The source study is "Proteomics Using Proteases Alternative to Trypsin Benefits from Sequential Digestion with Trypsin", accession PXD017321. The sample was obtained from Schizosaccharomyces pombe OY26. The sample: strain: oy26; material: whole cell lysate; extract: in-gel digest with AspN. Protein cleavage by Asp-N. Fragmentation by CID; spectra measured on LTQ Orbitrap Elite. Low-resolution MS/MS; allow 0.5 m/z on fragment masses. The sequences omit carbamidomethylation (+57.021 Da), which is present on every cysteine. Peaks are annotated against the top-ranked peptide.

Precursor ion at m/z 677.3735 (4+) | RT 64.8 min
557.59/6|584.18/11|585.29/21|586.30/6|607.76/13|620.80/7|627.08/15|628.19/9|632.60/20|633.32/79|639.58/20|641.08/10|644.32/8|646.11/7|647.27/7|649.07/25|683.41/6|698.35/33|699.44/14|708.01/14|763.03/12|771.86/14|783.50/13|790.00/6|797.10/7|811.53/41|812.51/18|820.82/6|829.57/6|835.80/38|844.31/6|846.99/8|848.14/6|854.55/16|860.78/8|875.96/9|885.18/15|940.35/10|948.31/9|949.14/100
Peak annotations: 844.31 y7; 771.86 y13(2+); 835.80 y14(2+) +K; 585.29 b5; 698.35 b6 +L; 811.53 b7 +I; 647.27 b11(2+); 586.30 b5 isotope; 699.44 b6 isotope; 812.51 b7 isotope
Sequence: DRLAELIPEKQAEIKKFRAEHGQ
Estimated confidence: strong, 90%
Alternatives: none
Modifications: none
Elemental formula: C119H196N36O36
Monoisotopic mass: 2705.4613 Da
Precursor error: +1.3 ppm
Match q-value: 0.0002
Protein match: Probable citrate synthase, mitochondrial (cit1, Q10306)
Location: 54-76
Protein's organism: Schizosaccharomyces pombe
Residues the ladder does not order: D1-E5, P8-E9, A12-K16, F17-Q23